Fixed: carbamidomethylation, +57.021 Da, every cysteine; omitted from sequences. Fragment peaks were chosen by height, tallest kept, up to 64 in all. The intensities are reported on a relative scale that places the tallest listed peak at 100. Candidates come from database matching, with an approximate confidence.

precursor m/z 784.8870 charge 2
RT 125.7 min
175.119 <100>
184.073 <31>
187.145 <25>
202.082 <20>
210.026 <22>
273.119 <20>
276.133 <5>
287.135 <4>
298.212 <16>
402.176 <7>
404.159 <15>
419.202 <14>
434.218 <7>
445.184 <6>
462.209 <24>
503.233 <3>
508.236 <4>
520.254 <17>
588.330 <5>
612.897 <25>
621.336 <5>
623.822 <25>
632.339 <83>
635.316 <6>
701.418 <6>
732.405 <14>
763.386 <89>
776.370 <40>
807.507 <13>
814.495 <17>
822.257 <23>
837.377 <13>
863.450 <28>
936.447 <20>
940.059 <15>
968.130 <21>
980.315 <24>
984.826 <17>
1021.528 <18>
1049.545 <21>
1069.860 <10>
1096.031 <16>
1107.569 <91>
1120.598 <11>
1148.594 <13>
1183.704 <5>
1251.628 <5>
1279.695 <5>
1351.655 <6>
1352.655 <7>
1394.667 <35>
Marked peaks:
- 175.12: y1 +R
- 520.25: y4 +VMD
- 732.41: y6 +VI
- 863.45: y7 +M
- 1107.57: y9 +PF
- 632.34: y10++ +R
- 462.21: b3 +[+43.0058]-FDR
- 837.38: b6 +PFM
- 936.45: b7 +V
- 1148.59: b9 +IV
- 1394.67: b11 +MD
- 273.12: y2-NH3
- 404.16: y3-NH3
- 503.23: y4-NH3
- 623.82: y10-NH3++
- 445.18: b3-NH3
- 434.22: a3
- 1120.60: a9
- 776.37: parent-NH3++
Sequence: [+43.0058]-FDRPFMVIVMDR, fair
Neutral mass: 1567.759 Da

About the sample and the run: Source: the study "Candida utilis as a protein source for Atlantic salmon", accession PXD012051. The sample was prepared from Salmo salar. Sample conditions: material: blood plasma. The digestion used trypsin. MS used: Q Exactive.